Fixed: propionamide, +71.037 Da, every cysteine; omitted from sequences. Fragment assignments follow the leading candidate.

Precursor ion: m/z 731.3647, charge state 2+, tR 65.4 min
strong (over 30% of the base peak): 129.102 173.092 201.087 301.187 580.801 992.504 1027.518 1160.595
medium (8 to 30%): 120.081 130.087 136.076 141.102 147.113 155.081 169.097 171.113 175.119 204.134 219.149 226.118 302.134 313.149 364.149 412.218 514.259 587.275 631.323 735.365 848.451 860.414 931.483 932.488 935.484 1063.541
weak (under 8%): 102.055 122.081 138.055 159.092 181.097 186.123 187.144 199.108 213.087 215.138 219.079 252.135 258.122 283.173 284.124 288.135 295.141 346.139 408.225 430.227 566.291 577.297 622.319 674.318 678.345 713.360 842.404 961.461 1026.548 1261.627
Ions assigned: y1 +K = 147.113, y2 +G = 204.134, y3 +P = 301.187, y4 +E = 430.227, y5 +F = 577.297, y6 +T = 678.345, y7 +G = 735.365, y8 +L = 848.451, y9 +S = 935.484, y10 +G = 992.504, y11 +A = 1063.541, y12 +P = 1160.595, y12++ = 580.801, y13++ +T = 631.323, b2 +AE = 201.087, b3 +T = 302.134, y1-H2O = 129.102, y1-NH3 = 130.087, y2-H2O = 186.123, y4-H2O = 412.218, y13-H2O++ = 622.319, b3-H2O = 284.124, a2 = 173.092, PA-CO internal = 141.102, PG internal = 155.081, PA internal = 169.097, LG internal = 171.113, TP-H2O internal = 181.097, TP internal = 199.108, PAG internal = 226.118, PAGS internal = 313.149, E immonium = 102.055, F immonium = 120.081
Proposed sequence: AETPAGSLGTFEPGK, near certain
Modifications: none | Theoretical neutral mass: 1460.7147 Da | Share of listed intensity explained: 71% | From protein: Peptidyl-prolyl cis-trans isomerase (PANT1444_LOCUS22091, A0A7S0NGH1) | Residues the ladder does not order: A1-E2

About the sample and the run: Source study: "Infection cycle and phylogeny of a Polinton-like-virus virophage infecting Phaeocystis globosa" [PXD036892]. Conditions of this sample: method: Q Exactive HF. The proteins underwent trypsin digestion. Spectra were acquired by HCD fragmentation.